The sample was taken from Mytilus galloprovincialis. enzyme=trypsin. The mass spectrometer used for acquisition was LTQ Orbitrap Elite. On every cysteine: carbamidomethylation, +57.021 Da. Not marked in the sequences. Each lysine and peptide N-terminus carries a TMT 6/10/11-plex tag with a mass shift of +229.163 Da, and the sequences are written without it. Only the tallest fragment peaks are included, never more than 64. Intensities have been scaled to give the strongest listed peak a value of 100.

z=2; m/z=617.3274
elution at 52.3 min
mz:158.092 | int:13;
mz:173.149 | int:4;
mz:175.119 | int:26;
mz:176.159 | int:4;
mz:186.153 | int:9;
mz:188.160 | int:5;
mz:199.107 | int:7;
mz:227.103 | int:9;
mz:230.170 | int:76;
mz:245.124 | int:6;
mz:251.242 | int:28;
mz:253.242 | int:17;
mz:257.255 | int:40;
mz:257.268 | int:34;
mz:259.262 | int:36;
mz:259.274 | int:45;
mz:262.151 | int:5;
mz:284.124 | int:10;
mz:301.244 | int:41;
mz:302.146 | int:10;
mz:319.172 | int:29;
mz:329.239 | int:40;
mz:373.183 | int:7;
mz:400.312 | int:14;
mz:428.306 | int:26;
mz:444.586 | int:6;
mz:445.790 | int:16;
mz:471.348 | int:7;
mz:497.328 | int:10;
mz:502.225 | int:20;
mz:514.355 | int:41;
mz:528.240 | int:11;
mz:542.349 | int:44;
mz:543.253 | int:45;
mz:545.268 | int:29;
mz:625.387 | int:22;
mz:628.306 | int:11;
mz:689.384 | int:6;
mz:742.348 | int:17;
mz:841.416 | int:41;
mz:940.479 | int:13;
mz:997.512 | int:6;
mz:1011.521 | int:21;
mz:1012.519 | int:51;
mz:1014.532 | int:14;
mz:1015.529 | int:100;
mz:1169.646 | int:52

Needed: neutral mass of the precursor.
1232.640 Da, from (m/z − 1.00728) × 2.

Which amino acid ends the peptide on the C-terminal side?
Arginine (R)

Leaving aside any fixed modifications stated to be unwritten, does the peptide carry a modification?
Yes, the peptide carries oxidation on M4.

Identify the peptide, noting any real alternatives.
VVNM(+15.99)PEGSR - high, 99%

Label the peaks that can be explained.
175.119 y1, 262.151 y2, 319.172 y3, 545.268 y5, 329.239 b1, 428.306 b2, 542.349 b3, 689.384 b4, 158.092 y1-NH3, 245.124 y2-NH3, 302.146 y3-NH3, 528.240 y5-NH3, 628.306 y6-CH4SO, 742.348 y7-CH4SO, 841.416 y8-CH4SO, 625.387 b4-CH4SO, 301.244 a1, 400.312 a2, 514.355 a3, 284.124 internal PEG, 230.170 intact tag